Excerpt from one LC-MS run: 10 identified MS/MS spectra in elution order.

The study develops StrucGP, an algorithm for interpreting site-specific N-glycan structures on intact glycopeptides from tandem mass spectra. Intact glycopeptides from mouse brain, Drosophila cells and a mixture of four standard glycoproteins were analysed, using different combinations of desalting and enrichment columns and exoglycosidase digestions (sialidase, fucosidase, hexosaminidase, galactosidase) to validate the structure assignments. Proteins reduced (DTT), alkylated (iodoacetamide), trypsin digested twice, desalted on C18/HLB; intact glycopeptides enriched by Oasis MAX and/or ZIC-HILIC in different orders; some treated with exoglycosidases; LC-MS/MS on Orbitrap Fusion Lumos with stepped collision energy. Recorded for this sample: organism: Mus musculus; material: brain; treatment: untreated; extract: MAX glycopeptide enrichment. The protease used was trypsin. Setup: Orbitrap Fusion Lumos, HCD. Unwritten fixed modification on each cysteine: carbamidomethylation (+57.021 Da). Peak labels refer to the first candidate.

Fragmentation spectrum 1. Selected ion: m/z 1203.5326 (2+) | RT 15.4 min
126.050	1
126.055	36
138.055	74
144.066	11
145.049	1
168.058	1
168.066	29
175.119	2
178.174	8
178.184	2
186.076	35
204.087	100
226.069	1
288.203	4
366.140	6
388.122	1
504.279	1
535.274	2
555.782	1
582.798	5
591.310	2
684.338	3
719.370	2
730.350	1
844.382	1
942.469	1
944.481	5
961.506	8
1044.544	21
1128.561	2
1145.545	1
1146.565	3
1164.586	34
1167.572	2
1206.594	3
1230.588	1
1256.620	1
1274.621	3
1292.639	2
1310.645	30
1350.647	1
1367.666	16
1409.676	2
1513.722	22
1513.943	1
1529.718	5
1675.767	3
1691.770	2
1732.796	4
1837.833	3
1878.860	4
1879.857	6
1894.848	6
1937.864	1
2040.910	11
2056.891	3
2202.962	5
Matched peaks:
m/z 175.12: y(1)
m/z 288.20: y(2)
m/z 504.28: y(4)
m/z 591.31: y(5)
m/z 719.37: y(6)
m/z 138.06: HexNAc fragment oxonium
m/z 144.07: HexNAc fragment oxonium
m/z 168.07: HexNAc-2H2O oxonium
m/z 186.08: HexNAc-H2O oxonium
m/z 204.09: HexNAc oxonium
m/z 366.14: HexHexNAc oxonium
m/z 582.80: Y1(2+)
m/z 684.34: Y2(2+)
m/z 961.51: Y0
m/z 1164.59: Y1
m/z 1310.65: Y1+Fuc
m/z 1367.67: Y2
m/z 1513.72: Y2+Fuc
m/z 1529.72: Y3
m/z 1691.77: Y4
Proposed peptide: KNQSSELR with an N-glycan of about 1445 Da, composition not settled
Posterior probability: 90%

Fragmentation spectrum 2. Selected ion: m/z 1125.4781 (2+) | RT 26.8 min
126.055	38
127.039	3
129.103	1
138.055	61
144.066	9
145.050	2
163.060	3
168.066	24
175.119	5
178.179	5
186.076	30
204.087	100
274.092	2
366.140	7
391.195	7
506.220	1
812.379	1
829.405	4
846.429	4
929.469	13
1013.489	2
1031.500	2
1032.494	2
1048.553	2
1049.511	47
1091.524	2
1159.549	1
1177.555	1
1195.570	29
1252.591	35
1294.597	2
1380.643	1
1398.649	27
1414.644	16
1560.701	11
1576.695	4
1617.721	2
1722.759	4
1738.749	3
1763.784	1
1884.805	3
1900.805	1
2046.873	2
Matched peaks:
m/z 175.12: y(1)
m/z 391.20: y(3)
m/z 506.22: y(4)
m/z 138.06: HexNAc fragment oxonium
m/z 144.07: HexNAc fragment oxonium
m/z 168.07: HexNAc-2H2O oxonium
m/z 186.08: HexNAc-H2O oxonium
m/z 204.09: HexNAc oxonium
m/z 366.14: HexHexNAc oxonium
m/z 846.43: Y0
m/z 1049.51: Y1
m/z 1195.57: Y1+Fuc
m/z 1252.59: Y2
m/z 1398.65: Y2+Fuc
m/z 1414.64: Y3
m/z 1576.70: Y4
m/z 1738.75: Y5
Proposed peptide: LLN(+1403.51)DSER
Posterior probability: 90%
Formula: C88H148N14O53 | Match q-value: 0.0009 | Residues the ladder does not order: L1-N3, S5-E6

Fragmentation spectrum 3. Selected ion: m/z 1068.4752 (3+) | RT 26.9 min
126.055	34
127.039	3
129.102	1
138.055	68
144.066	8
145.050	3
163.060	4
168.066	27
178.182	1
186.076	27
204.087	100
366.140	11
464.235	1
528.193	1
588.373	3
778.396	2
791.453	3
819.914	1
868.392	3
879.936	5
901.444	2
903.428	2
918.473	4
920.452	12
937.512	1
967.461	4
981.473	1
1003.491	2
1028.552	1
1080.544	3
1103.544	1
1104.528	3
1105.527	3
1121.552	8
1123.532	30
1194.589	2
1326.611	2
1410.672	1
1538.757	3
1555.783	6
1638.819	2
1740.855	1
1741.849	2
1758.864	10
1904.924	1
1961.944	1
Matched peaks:
m/z 868.39: b(8)
m/z 967.46: b(9)
m/z 1080.54: b(10)
m/z 1194.59: b(11)
m/z 129.10: y(1)-18
m/z 138.06: HexNAc fragment oxonium
m/z 144.07: HexNAc fragment oxonium
m/z 168.07: HexNAc-2H2O oxonium
m/z 186.08: HexNAc-H2O oxonium
m/z 204.09: HexNAc oxonium
m/z 366.14: HexHexNAc oxonium
m/z 528.19: Hex2HexNAc oxonium
m/z 778.40: Y0(2+)
m/z 879.94: Y1(2+)
m/z 981.47: Y2(2+)
m/z 1555.78: Y0
m/z 1758.86: Y1
m/z 1904.92: Y1+Fuc
m/z 1961.94: Y2
Proposed peptide: TSSQNNVHVLNTN(+1647.61)K
Posterior probability: 90%
Formula: C127H211N27O68 | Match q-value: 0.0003 | Residues the ladder does not order: T1-H8, T12-K14

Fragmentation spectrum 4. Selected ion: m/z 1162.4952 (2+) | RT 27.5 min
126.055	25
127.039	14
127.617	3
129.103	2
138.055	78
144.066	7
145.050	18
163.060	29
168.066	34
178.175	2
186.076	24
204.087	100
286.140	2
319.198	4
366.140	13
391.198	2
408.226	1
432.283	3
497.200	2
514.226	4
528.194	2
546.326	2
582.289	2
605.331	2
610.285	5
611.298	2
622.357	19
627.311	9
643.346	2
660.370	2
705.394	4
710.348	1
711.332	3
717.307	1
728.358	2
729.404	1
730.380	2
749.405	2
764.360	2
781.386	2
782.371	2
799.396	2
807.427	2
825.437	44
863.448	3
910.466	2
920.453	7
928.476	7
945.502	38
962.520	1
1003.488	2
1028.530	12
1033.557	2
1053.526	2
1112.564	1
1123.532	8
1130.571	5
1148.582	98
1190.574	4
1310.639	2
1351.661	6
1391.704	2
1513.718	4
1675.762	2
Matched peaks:
m/z 319.20: y(3)
m/z 432.28: y(4)
m/z 546.33: y(5)
m/z 660.37: y(6)
m/z 286.14: b(3)
m/z 514.23: b(5)
m/z 627.31: b(6)
m/z 728.36: b(7)
m/z 799.40: b(8)
m/z 129.10: y(1)-18
m/z 643.35: y(6)-17
m/z 497.20: b(5)-17
m/z 610.29: b(6)-17
m/z 710.35: b(7)-18
m/z 711.33: b(7)-17
m/z 781.39: b(8)-18
m/z 782.37: b(8)-17
m/z 138.06: HexNAc fragment oxonium
m/z 144.07: HexNAc fragment oxonium
m/z 168.07: HexNAc-2H2O oxonium
m/z 186.08: HexNAc-H2O oxonium
m/z 204.09: HexNAc oxonium
m/z 366.14: HexHexNAc oxonium
m/z 528.19: Hex2HexNAc oxonium
m/z 945.50: Y0
m/z 1148.58: Y1
m/z 1351.66: Y2
m/z 1513.72: Y3
m/z 1675.76: Y4
Proposed peptide: DAVNN(+1378.48)ITAK
Posterior probability: 90%
Formula: C91H154N14O55 | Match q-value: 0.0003 | Residues the ladder does not order: D1-V3

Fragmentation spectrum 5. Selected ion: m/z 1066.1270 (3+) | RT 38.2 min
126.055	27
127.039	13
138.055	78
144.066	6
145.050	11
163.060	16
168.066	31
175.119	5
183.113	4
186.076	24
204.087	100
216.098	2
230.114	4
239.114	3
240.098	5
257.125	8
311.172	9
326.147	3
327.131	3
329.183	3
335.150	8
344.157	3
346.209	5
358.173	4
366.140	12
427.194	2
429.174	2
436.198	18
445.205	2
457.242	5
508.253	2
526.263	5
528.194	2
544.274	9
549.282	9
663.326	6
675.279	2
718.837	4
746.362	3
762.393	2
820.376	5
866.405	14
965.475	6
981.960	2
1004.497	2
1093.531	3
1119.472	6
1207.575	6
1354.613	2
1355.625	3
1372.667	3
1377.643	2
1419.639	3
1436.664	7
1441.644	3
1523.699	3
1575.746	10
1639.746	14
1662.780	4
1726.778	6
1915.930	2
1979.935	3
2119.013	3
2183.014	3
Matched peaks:
m/z 175.12: y(1)
m/z 335.15: y(2)
m/z 436.20: y(3)
m/z 549.28: y(4)
m/z 663.33: y(5)
m/z 762.39: y(6)
m/z 1004.50: y(8)
m/z 1436.66: y(12)
m/z 718.84: y(12)(2+)
m/z 1523.70: y(13)
m/z 329.18: b(3)
m/z 457.24: b(4)
m/z 544.27: b(5)
m/z 1372.67: y(12)-64
m/z 1419.64: y(12)-17
m/z 183.11: b(2)-18
m/z 311.17: b(3)-18
m/z 526.26: b(5)-18
m/z 138.06: HexNAc fragment oxonium
m/z 144.07: HexNAc fragment oxonium
m/z 168.07: HexNAc-2H2O oxonium
m/z 186.08: HexNAc-H2O oxonium
m/z 204.09: HexNAc oxonium
m/z 366.14: HexHexNAc oxonium
m/z 528.19: Hex2HexNAc oxonium
m/z 1979.94: Y0
m/z 2183.01: Y1
m/z 216.10: int(QS)
m/z 230.11: int(TQ)
m/z 257.13: int(QQ)
m/z 326.15: int(QQS-18)
m/z 344.16: int(QQS)
m/z 358.17: int(TQQ)
m/z 445.21: int(TQQS)
m/z 675.28: int(PTSM(+15.99)NQ)
Proposed peptide: VTQQSPTSM(+15.99)NQVN(+1216.42)LTCR
Posterior probability: 90%
Formula: C124H210N28O65S2 | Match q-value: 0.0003 | Residues the ladder does not order: V1-Q3, P6-M9, N10-Q11

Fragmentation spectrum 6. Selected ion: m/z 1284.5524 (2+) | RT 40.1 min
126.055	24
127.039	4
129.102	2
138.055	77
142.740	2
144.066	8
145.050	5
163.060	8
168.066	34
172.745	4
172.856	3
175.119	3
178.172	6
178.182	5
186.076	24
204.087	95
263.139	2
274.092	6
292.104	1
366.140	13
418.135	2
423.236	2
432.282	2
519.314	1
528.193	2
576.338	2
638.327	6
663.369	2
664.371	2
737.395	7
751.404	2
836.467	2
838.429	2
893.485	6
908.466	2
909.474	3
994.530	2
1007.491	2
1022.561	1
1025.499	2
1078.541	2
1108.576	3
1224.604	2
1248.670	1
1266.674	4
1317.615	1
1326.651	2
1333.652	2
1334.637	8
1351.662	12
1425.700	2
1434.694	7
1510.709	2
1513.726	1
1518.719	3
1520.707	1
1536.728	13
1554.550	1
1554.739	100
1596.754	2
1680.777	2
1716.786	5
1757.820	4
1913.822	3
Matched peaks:
m/z 175.12: y(1)
m/z 423.24: y(3)
m/z 638.33: y(5)
m/z 737.40: y(6)
m/z 836.47: y(7)
m/z 893.49: y(8)
m/z 994.53: y(9)
m/z 1108.58: y(10)
m/z 138.06: HexNAc fragment oxonium
m/z 144.07: HexNAc fragment oxonium
m/z 168.07: HexNAc-2H2O oxonium
m/z 186.08: HexNAc-H2O oxonium
m/z 204.09: HexNAc oxonium
m/z 366.14: HexHexNAc oxonium
m/z 528.19: Hex2HexNAc oxonium
m/z 1351.66: Y0
m/z 1554.74: Y1
m/z 1757.82: Y2
Proposed peptide: ENNTGVVSQTFR, glycosylated (about 1216 Da of glycan, composition uncertain)
Posterior probability: 90%

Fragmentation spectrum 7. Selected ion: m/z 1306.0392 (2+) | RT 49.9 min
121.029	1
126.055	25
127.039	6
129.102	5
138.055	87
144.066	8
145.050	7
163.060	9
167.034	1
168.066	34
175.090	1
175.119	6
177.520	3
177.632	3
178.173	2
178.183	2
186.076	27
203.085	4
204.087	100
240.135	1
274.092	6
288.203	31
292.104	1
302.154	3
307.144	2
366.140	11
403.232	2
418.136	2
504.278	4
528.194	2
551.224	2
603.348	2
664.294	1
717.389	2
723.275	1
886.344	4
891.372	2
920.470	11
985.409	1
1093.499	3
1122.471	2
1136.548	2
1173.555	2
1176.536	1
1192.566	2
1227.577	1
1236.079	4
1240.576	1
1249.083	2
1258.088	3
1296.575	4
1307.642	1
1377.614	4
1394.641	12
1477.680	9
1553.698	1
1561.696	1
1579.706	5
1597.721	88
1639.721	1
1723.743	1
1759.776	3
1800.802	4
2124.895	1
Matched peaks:
m/z 175.12: y(1)
m/z 288.20: y(2)
m/z 403.23: y(3)
m/z 504.28: y(4)
m/z 603.35: y(5)
m/z 717.39: y(6)
m/z 1093.50: y(9)
m/z 1192.57: y(10)
m/z 203.09: b(2)
m/z 302.15: b(3)
m/z 891.37: b(8)
m/z 175.09: a(2)
m/z 138.06: HexNAc fragment oxonium
m/z 144.07: HexNAc fragment oxonium
m/z 168.07: HexNAc-2H2O oxonium
m/z 186.08: HexNAc-H2O oxonium
m/z 204.09: HexNAc oxonium
m/z 366.14: HexHexNAc oxonium
m/z 528.19: Hex2HexNAc oxonium
m/z 1394.64: Y0
m/z 1597.72: Y1
m/z 1800.80: Y2
m/z 2124.90: Y4
Proposed peptide: MAVCTDNVTDLR carrying about 1216 Da of N-glycan of unsettled composition
Posterior probability: 90%

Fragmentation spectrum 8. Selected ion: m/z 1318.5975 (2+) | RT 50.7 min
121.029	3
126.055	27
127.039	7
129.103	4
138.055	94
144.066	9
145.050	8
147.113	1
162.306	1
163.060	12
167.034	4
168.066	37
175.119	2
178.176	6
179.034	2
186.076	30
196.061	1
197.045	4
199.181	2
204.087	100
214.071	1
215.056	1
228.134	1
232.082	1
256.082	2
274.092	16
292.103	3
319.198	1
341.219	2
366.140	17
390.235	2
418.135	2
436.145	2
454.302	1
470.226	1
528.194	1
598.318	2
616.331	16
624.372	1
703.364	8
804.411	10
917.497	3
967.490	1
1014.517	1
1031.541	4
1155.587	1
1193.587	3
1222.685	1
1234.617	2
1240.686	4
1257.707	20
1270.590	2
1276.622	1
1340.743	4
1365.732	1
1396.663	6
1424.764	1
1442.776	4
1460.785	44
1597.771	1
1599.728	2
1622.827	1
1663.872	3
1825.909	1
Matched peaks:
m/z 147.11: y(1)
m/z 319.20: y(3)
m/z 390.24: y(4)
m/z 616.33: y(6)
m/z 703.36: y(7)
m/z 804.41: y(8)
m/z 917.50: y(9)
m/z 1031.54: y(10)
m/z 341.22: b(3)
m/z 454.30: b(4)
m/z 129.10: y(1)-18
m/z 598.32: y(6)-18
m/z 1014.52: y(10)-17
m/z 624.37: b(6)-18
m/z 199.18: a(2)
m/z 138.06: HexNAc fragment oxonium
m/z 144.07: HexNAc fragment oxonium
m/z 168.07: HexNAc-2H2O oxonium
m/z 186.08: HexNAc-H2O oxonium
m/z 204.09: HexNAc oxonium
m/z 366.14: HexHexNAc oxonium
m/z 528.19: Hex2HexNAc oxonium
m/z 1257.71: Y0
m/z 1460.79: Y1
m/z 1663.87: Y2
m/z 1825.91: Y3
m/z 228.13: int(LN)
m/z 470.23: int(PEATA)
Proposed peptide: LLNLTSPEATAK with an N-glycan of about 1378 Da, composition not settled
Posterior probability: 90%

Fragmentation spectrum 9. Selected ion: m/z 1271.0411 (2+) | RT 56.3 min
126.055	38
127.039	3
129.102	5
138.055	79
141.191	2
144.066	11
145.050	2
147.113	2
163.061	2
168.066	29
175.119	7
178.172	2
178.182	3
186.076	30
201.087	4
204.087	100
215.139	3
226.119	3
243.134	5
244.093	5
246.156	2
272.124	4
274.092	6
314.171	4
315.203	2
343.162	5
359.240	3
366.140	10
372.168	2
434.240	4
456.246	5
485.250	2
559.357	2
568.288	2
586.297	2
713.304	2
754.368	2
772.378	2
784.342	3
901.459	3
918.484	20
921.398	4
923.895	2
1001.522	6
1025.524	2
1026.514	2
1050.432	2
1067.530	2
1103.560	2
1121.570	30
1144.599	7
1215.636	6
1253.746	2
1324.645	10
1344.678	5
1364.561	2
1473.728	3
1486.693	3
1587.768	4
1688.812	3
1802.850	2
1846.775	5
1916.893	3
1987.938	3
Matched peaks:
m/z 147.11: y(1)
m/z 434.24: y(3)
m/z 372.17: b(3)
m/z 485.25: b(4)
m/z 586.30: b(5)
m/z 772.38: b(6)
m/z 129.10: y(1)-18
m/z 568.29: b(5)-18
m/z 754.37: b(6)-18
m/z 138.06: HexNAc fragment oxonium
m/z 144.07: HexNAc fragment oxonium
m/z 168.07: HexNAc-2H2O oxonium
m/z 186.08: HexNAc-H2O oxonium
m/z 204.09: HexNAc oxonium
m/z 366.14: HexHexNAc oxonium
m/z 918.48: Y0
m/z 1121.57: Y1
m/z 1324.65: Y2
m/z 1486.69: Y3
m/z 215.14: int(IT)
Proposed peptide: WANITWK plus an N-glycan near 1623 Da; its composition is open
Posterior probability: 90%

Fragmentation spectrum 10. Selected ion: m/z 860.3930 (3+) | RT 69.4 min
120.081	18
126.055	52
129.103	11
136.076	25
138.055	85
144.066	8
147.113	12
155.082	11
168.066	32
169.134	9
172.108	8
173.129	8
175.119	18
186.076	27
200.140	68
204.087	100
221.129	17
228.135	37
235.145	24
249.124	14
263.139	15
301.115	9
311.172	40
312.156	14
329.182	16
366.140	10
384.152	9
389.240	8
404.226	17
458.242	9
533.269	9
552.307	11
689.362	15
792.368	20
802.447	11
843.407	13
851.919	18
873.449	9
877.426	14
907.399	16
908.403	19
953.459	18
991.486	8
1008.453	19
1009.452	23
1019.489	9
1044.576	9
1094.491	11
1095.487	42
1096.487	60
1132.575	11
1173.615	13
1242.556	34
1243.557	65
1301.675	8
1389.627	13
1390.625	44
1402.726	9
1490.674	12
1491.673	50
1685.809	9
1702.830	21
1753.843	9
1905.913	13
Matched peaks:
m/z 147.11: y(1)
m/z 389.24: y(3)
m/z 552.31: y(4)
m/z 689.36: y(5)
m/z 802.45: y(6)
m/z 1044.58: y(8)
m/z 1173.62: y(9)
m/z 1301.68: y(10)
m/z 1402.73: y(11)
m/z 301.12: b(3)
m/z 129.10: y(1)-18
m/z 384.15: b(4)-18
m/z 138.06: HexNAc fragment oxonium
m/z 144.07: HexNAc fragment oxonium
m/z 168.07: HexNAc-2H2O oxonium
m/z 186.08: HexNAc-H2O oxonium
m/z 204.09: HexNAc oxonium
m/z 366.14: HexHexNAc oxonium
m/z 851.92: Y0(2+)
m/z 953.46: Y1(2+)
m/z 1702.83: Y0
m/z 1905.91: Y1
m/z 136.08: Y immonium
Proposed peptide: DNATQEEILHYLEK plus an N-glycan near 876 Da; its composition is open
Posterior probability: 90%